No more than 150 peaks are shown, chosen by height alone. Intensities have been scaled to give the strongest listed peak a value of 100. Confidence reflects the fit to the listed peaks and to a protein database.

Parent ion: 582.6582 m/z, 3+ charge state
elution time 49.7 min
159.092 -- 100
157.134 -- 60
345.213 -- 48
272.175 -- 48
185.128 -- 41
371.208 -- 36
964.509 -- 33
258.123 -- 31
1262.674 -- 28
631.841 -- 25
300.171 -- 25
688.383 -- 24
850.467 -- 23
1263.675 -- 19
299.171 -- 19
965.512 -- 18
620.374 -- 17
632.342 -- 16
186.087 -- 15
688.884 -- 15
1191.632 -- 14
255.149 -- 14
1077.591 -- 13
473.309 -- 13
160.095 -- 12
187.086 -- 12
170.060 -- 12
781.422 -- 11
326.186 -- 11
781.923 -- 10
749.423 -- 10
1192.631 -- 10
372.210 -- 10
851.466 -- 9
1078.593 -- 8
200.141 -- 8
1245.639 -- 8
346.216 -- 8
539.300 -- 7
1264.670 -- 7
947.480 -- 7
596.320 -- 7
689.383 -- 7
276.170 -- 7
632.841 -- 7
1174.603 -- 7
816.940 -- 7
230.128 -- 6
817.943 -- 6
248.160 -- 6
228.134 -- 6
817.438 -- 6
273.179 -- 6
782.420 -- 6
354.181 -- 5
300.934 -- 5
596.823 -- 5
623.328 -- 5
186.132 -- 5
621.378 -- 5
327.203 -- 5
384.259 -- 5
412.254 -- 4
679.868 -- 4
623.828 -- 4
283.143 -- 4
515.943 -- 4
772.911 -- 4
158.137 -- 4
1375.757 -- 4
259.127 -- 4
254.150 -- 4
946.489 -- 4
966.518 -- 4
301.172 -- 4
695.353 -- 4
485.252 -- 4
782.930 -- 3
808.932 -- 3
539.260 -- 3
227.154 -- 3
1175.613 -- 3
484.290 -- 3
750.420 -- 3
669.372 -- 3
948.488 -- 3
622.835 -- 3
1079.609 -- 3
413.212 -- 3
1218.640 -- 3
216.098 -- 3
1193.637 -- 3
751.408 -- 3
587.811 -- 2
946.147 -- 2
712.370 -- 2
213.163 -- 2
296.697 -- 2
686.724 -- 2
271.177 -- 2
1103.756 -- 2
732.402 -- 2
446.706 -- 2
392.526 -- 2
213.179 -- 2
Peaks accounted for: 159.092 imm W, 157.134 a2, 345.213 y3, 272.175 WL-CO internal, 185.128 b2, 371.208 b3, 964.509 y8, 258.123 AW internal, 1262.674 y11, 631.841 y11 2+, 300.171 WL internal, 688.383 y12 2+, 850.467 y7, 1263.675 y11 iso1, 299.171 LAN internal, 965.512 y8 iso1, 620.374 y5, 632.342 y11 2+ iso1, 186.087 AN internal, 688.884 y12 2+ iso1, 1191.632 y10, 1077.591 y9, 473.309 y4, 160.095 imm W iso1, 781.422 y13 2+, 781.923 y13 2+ iso1, 749.423 y6, 1192.631 y10 iso1, 372.210 b3 iso1, 851.466 y7 iso1, 1078.593 y9 iso1, 200.141 NL-CO internal, 1245.639 y11-NH3, 346.216 y3 iso1, 539.300 y9 2+, 1264.670 y11 iso2, 947.480 y8-NH3, 596.320 y10 2+, 689.383 y12 2+ iso2, 276.170 FK internal, 632.841 y11 2+ iso2, 1174.603 y10-NH3, 816.940 y14 2+, 230.128 AW-CO internal, 817.943 y14 2+ iso2, 248.160 y2, 228.134 NL internal, 817.438 y14 2+ iso1, 273.179 WL-CO internal iso1, 782.420 y13 2+ iso2, 596.823 y10 2+ iso1, 623.328 y11-NH3 2+, 186.132 b2 iso1, 621.378 y5 iso1, 327.203 y3-H2O, 412.254 LANL internal, 679.868 y12-NH3 2+, 623.828 y11-NH3 2+ iso1, 772.911 y13-NH3 2+, 158.137 a2 iso1, 1375.757 y12, 259.127 AW internal iso1, 966.518 y8 iso2, 301.172 WL internal iso1, 485.252 WLAN internal, 1175.613 y10-NH3 iso1, 484.290 b4, 669.372 b6, 948.488 y8-NH3 iso1, 622.835 y11-H2O 2+, 413.212 ANLN internal, 216.098 NT internal, 1193.637 y10 iso2, 587.811 y10-NH3 2+
Ranked matches:
1. IAWLANLNTEFKPTK: firm, 99%
Mods: none; Calculated monoisotopic mass: 1744.9512 Da; Error: +0.9 ppm; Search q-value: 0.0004; Observed mass: 1744.953 Da

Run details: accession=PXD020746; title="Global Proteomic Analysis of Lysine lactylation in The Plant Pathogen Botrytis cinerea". Recorded for this sample: organism: Botrytis cinerea; strain: B05.10; material: mycelium; genotype: wild type; medium: YEPD; extract: anti-lactyllysine enriched tryptic peptides. The enzyme used for digestion was trypsin. Setup: Q Exactive HF, HCD.